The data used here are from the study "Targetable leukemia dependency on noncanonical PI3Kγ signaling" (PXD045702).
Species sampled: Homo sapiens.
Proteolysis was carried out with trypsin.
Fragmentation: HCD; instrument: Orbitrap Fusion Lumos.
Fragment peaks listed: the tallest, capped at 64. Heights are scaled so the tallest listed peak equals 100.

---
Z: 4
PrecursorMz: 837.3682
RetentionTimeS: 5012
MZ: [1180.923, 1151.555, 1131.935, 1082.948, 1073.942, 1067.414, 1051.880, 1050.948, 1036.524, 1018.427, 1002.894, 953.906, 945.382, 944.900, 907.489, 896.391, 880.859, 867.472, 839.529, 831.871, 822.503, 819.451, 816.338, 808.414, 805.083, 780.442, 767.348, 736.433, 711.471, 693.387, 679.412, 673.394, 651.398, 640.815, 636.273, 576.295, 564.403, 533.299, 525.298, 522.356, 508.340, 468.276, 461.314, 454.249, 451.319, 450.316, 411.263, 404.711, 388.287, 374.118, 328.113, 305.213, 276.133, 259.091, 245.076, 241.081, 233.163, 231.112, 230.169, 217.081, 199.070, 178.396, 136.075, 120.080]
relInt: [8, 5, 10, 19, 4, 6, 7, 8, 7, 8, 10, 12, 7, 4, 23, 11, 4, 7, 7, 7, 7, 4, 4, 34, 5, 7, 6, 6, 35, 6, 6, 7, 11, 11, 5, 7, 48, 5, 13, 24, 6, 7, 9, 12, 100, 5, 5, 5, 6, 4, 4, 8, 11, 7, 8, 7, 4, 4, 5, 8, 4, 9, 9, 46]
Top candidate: [TMTpro]-RPDYAPM[Oxidation]ES[Phospho]S[Phospho]DEEDEEFQFIK[TMTpro] - 99%
Mods: a TMTpro tag on the N-terminus, oxidation on M7, phosphorylation on S9, phosphorylation on S10 and a TMTpro tag on K21 | Theoretical neutral mass: 3345.4323 Da | Error: +3.4 ppm | From protein: Microfibrillar-associated protein 1 (MFAP1, P55081) | Organism: Homo sapiens
Annotation: immonium F at 120.080, immonium Y at 136.075, DE-CO internal at 217.081, EE-H2O internal at 241.081, DE internal at 245.076, EE internal at 259.091, FQ internal at 276.133, intact tag at 305.213, DEE internal at 374.118, y1 at 451.319, b5^2+ at 454.249, b1 at 461.314, y2 at 564.403, b7^2+ at 576.295, b8^2+ at 640.815, b3 at 673.394, y3 at 711.471, b11-H3PO4^2+ at 816.338, y4-NH3 at 822.503, y4 at 839.529, b12-H3PO4^2+ at 880.859, b5 at 907.489, b13-H3PO4^2+ at 945.382, b14-H3PO4^2+ at 1002.894, b14^2+ at 1051.880, b15-H3PO4^2+ at 1067.414, b16-H3PO4^2+ at 1131.935, b16^2+ at 1180.923